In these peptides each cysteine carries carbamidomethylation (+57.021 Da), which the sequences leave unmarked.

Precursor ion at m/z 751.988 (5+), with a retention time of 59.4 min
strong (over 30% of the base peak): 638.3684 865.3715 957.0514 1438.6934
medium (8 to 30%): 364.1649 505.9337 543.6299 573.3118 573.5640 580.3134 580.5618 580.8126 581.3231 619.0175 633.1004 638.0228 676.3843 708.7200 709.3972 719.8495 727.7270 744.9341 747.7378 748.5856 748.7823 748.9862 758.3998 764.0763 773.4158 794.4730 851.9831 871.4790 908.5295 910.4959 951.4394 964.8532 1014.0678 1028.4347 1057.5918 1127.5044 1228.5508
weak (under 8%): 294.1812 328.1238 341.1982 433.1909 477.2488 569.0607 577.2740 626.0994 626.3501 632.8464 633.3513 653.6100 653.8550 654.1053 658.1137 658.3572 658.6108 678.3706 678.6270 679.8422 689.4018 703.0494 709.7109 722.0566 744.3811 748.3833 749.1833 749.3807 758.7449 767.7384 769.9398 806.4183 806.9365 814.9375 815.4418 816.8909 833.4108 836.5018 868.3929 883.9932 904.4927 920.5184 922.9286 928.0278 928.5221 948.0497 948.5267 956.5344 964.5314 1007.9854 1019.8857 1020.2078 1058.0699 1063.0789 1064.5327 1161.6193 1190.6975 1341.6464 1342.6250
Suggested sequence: RRRPDSRQYQTAIIIGPDGHPLTVYPCMICGK
Confidence: near certain
Mods: only the fixed ones
Monoisotopic mass: 3754.8970 Da
Backbone bonds with an ion: 16 of 31
Source protein: Zinc finger X-chromosomal protein (ZFX, P17010)
Organism: Homo sapiens
Neutral mass: 3754.904 Da
Residues whose order the peaks leave open: R1-D5, S6-A12, P17-D18, P26-M28, C30-K32
Fragment matches: 364.1649 is y3; 477.2488 is y4; 865.3715 is y7; 433.1909 is y7++; 1028.4347 is y8; 1127.5044 is y9; 1228.5508 is y10; 1341.6464 is y11; 1438.6934 is y12; 719.8495 is y12++; 816.8909 is y14++; 922.9286 is y16++; 951.4394 is y17++; 1007.9854 is y18++; 1064.5327 is y19++; 341.1982 is b5++; 758.3998 is b12++; 505.9337 is b12+++; 814.9375 is b13++; 543.6299 is b13+++; 871.4790 is b14++; 581.3231 is b14+++; 928.0278 is b15++; 619.0175 is b15+++; 956.5344 is b16++; 638.0228 is b16+++; 708.7200 is b18+++; 727.7270 is b19+++; 773.4158 is b20+++; 806.4183 is b13-NH3++; 748.3833 is prec-H2O^5; 748.5856 is prec-NH3^5; 748.7823 is prec-NH3^5 13C; 748.9862 is prec-NH3^5 13C2; 749.1833 is prec-NH3^5 13C3; 815.4418 is b13++ 13C; 928.5221 is b15++ 13C

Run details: The sample was obtained from Homo sapiens. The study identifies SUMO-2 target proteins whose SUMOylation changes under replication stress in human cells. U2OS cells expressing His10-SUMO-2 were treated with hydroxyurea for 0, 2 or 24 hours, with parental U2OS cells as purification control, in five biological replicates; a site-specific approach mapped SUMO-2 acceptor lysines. Sample details: strain: U2OS; treatment: hydroxyurea; time: 24 h; extract: His10-SUMO-2 conjugate purification (denaturing). Enzyme used for proteolysis: trypsin. Method used for fragmentation: HCD.